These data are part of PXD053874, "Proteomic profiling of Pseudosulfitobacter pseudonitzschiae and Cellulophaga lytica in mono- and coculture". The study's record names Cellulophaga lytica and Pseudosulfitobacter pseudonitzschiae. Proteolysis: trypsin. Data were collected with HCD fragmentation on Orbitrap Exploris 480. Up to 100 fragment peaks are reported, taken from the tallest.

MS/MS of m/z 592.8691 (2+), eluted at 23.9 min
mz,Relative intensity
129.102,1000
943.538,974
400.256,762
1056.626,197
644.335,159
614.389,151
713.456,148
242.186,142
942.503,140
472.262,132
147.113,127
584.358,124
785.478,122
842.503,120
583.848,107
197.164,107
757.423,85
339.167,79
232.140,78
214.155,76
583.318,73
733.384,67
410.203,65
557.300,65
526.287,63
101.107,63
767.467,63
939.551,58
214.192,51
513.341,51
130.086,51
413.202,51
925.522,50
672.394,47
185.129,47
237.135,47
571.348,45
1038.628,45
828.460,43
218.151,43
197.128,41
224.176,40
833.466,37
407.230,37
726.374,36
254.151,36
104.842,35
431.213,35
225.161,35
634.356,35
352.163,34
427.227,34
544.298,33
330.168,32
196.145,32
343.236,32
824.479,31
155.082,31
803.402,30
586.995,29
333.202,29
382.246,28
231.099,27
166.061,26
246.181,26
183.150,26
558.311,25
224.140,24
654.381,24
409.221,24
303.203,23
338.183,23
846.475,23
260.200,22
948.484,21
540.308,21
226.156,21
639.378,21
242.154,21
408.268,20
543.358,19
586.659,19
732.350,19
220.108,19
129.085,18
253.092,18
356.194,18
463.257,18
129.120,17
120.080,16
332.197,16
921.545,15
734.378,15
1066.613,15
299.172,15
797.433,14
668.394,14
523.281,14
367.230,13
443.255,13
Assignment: KITEVTIPGVK [very high, 99%]
Mods: none
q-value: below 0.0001
Source protein: Fumarate hydratase class II (fumC, F0RAG1)
Protein positions: 156-166
Organism: Cellulophaga lytica
Order not fixed by the main ion series: none
Peaks accounted for: y_1-H2O at 129.102 | y_9 at 943.538 | y_4 at 400.256 | y_10 at 1056.626 | y_6 at 614.389 | y_7 at 713.456 | b_2 at 242.186 | y_1 at 147.113 | parent-NH3++ at 584.358 | b_7 at 785.478 | y_8 at 842.503 | a_1 at 101.107 | b_7-H2O at 767.467 | b_9 at 939.551 | a_2 at 214.192 | y_5 at 513.341 | y_1-NH3 at 130.086 | b_6 at 672.394 | b_5 at 571.348 | b_10 at 1038.628 | b_2-H2O at 224.176 | int PGV at 254.151 | int TEVT at 431.213 | b_2-NH3 at 225.161 | int TEV at 330.168 | b_3 at 343.236 | int PG at 155.082 | y_4-H2O at 382.246 | int TE at 231.099 | y_2 at 246.181 | b_6-H2O at 654.381 | y_3 at 303.203 | b_9-H2O at 921.545